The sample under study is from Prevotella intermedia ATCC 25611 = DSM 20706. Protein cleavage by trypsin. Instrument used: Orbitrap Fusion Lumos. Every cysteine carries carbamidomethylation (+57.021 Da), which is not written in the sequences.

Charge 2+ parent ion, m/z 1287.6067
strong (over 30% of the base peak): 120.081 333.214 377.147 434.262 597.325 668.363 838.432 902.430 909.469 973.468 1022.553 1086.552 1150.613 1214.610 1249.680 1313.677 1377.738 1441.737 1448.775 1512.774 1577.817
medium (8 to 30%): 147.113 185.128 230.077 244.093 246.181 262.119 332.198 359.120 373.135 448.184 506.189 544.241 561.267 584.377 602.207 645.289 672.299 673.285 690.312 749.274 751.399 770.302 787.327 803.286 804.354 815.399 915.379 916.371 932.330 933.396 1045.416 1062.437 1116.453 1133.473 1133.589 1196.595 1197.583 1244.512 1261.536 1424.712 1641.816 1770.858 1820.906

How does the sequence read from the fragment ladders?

Taking the precursor at m/z 1287.6067 with its charge of 2+, we get a neutral mass of 2573.199 Da.

The y ladder begins at 19.018 (water plus a proton) and is read from the C-terminus:
y1 147.113: +128.095 = K
y2 246.181: +99.068 = V
y3 333.214: +87.033 = S
y4 434.262: +101.048 = T
y5 597.325: +163.063 = Y
y6 668.363: +71.038 = A
y7 815.399: +147.036 = M(+15.99)
y8 902.430: +87.031 = S
y9 973.468: +71.038 = A
y10 1086.552: +113.084 = L/I
y11 1214.610: +128.058 = Q
y12 1313.677: +99.067 = V
y13 1441.737: +128.060 = Q
y14 1512.774: +71.037 = A
y15 1641.816: +129.042 = E
y16 1770.858: +129.042 = E
Delta (MH+ - last y): 803.35 = a stretch that the mass alone does not identify

b ladder, read from the N-terminal end, beginning with a proton (1.007):
b2 185.128: +184.121 = a gap that fits A + L/I (order open)
b3 332.198: +147.070 = F
b5 561.267: +229.069 = a gap that fits D + N (order open)
b6 690.312: +129.045 = E
b7 804.354: +114.042 = N
b8 933.396: +129.042 = E
b9 1062.437: +129.041 = E
b10 1133.473: +71.036 = A
b11 1261.536: +128.063 = Q

Partial sequence: <gap 184.121>F<gap 229.069>ENEEAQVQLASM[Oxidation]AYTSVK. I and L are not distinguished.

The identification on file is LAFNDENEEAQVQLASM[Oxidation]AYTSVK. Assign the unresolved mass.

184.121 Da is LA, whose residues add up to 184.121.
229.069 Da is ND, whose residues add up to 229.070.
Total: 2573.196 Da calculated, 2573.199 Da from the precursor.

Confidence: high, 99%
Identified fragments: 120.081: imm F; 147.113: y1; 185.128: b2; 230.077: int ND; 244.093: int EN; 246.181: y2; 262.119: int FN; 332.198: b3; 333.214: y3; 359.120: int NDE; 373.135: int ENE; 377.147: int FND; 434.262: y4; 448.184: int AFND; 506.189: int FNDE; 544.241: b5-NH3; 561.267: b5; 597.325: y5; 668.363: y6; 672.299: b6-H2O; 673.285: b6-NH3; 690.312: b6; 751.399: y7-CH4SO; 787.327: b7-NH3; 804.354: b7; 815.399: y7; 838.432: y8-CH4SO; 902.430: y8; 909.469: y9-CH4SO; 915.379: b8-H2O; 916.371: b8-NH3; 933.396: b8; 973.468: y9; 1022.553: y10-CH4SO; 1045.416: b9-NH3; 1062.437: b9; 1086.552: y10; 1116.453: b10-NH3; 1133.473: b10; 1150.613: y11-CH4SO; 1196.595: y11-H2O; 1197.583: y11-NH3; 1214.610: y11; 1244.512: b11-NH3; 1249.680: y12-CH4SO; 1261.536: b11; 1313.677: y12; 1377.738: y13-CH4SO; 1424.712: y13-NH3; 1441.737: y13; 1448.775: y14-CH4SO; 1512.774: y14; 1577.817: y15-CH4SO; 1641.816: y15; 1770.858: y16; 1820.906: y17-CH4SO